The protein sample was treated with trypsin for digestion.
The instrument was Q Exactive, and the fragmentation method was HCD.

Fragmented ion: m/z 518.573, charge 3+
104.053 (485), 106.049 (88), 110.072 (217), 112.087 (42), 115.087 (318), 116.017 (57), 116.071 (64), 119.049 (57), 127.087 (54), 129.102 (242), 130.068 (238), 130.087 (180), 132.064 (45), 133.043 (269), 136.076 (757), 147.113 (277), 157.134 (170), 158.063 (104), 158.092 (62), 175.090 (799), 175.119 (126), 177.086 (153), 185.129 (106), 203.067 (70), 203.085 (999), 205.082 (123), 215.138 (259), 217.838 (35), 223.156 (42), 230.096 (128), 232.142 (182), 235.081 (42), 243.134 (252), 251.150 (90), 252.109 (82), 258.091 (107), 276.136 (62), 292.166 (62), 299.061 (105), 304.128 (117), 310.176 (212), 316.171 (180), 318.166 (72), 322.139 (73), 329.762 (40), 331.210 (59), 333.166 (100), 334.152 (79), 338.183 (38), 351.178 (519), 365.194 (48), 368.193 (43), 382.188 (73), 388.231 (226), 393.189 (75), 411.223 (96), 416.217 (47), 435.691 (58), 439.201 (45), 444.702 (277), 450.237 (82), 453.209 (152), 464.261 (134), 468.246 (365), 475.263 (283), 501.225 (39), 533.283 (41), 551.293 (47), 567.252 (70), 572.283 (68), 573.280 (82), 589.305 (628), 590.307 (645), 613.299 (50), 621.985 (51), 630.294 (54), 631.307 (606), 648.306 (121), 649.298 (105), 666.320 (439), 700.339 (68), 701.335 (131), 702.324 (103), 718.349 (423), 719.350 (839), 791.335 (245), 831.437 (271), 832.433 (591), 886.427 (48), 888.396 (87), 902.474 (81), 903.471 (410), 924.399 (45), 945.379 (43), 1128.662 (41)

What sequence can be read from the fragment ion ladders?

Charge 3+ and m/z 518.573 put the neutral mass of the precursor at 1552.697 Da.

The y-ion series, read from the C-terminus, with a start of 19.018 (water plus a proton):
y1 147.113: +128.095 = K
y2 310.176: +163.063 = Y
y3 411.223: +101.047 = T
y4 468.246: +57.023 = G
y5 631.307: +163.061 = Y
y6 791.335: +160.028 = C(+57.02)
y7 888.396: +97.061 = P
The gap from the last y ion to the whole peptide (MH+) is 665.31, which corresponds to an unresolved gap

b ions in order from the N-terminus, measured from a proton (1.007):
b? 351.178: +350.171 = an unresolved gap
b? 464.261: +113.083 = L/I
b? 551.293: +87.032 = S
b? 666.320: +115.027 = D

These singly charged ions give only part of the sequence: <350.171>LSDPC[+57.0215]YGTYK. Any L could be I.

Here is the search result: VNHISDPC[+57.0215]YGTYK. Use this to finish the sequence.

Gap 350.171 -> VNH (350.170)
Total: 1552.698 Da calculated, 1552.697 Da from the precursor.

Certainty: 0.99
What each peak is: [(136.08, "Imm-Y"), (631.31, "y5+"), (351.18, "b3+"), (666.32, "b6+"), (468.25, "y4+"), (147.11, "y1+"), (444.70, "y7++"), (133.04, "Imm-C(cam)"), (791.34, "y6+"), (129.10, "y1-H2O+"), (110.07, "Imm-H"), (310.18, "y2+"), (130.09, "y1-NH3+"), (453.21, "internal HISD"), (464.26, "b4+"), (648.31, "b6-H2O+"), (304.13, "internal YGT-H2O"), (649.30, "b6-NH3+"), (333.17, "b3-H2O+"), (411.22, "y3+"), (888.40, "y7+"), (450.24, "y4-H2O+"), (334.15, "b3-NH3+"), (382.19, "b7++"), (322.14, "internal YGT"), (292.17, "y2-H2O+"), (435.69, "y7-H2O++"), (613.30, "y5-H2O+"), (365.19, "internal NHI"), (551.29, "b5+"), (533.28, "b5-H2O+"), (338.18, "internal HIS")]